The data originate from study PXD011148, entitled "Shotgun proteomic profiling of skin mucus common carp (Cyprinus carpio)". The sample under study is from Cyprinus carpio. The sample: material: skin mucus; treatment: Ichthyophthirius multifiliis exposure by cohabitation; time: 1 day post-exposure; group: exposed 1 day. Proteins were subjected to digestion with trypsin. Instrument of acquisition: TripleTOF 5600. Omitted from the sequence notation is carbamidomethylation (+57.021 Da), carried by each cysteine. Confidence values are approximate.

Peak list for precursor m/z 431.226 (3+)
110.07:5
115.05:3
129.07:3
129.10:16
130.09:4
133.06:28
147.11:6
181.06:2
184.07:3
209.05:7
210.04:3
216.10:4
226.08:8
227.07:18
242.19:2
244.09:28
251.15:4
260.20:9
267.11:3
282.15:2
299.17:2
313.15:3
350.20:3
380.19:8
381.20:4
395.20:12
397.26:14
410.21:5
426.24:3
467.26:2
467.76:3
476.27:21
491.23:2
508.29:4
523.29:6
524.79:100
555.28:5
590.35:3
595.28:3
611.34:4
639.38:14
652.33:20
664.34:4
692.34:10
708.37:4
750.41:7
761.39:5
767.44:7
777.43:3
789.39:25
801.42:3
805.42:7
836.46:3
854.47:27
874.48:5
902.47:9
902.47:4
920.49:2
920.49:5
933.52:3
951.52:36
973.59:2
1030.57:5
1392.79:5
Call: DQPPSQLEHLK - 99%
Mods: none | Elemental formula: C56H90N16O19 | Calculated monoisotopic mass: 1290.6568 Da | Neutral mass: 1290.656 Da | Residues the ladder does not order: D1-Q2, L7-E8
Annotated peaks: 110.07: Imm-H, 129.10: y1-H2O, 130.09: y1-NH3, 147.11: y1, 216.10: a2, 226.08: b2-H2O, 227.07: b2-NH3, 242.19: y2-H2O, 244.09: b2, 251.15: int. HL, 260.20: y2, 267.11: int. EH, 282.15: int. PPS, 313.15: a3, 380.19: int. LEH, 397.26: y3, 410.21: int. QPPS, 426.24: int. PSQL, 467.26: y8-H2O++, 467.76: y8-NH3++, 476.27: y8++, 508.29: y4-H2O, 523.29: int. PPSQL, 524.79: y9++, 555.28: int. PSQLE, 639.38: y5, 652.33: int. PPSQLE, 692.34: int. PSQLEH, 750.41: y6-NH3, 767.44: y6, 836.46: y7-H2O, 854.47: y7, 933.52: y8-H2O, 951.52: y8, 1030.57: y9-H2O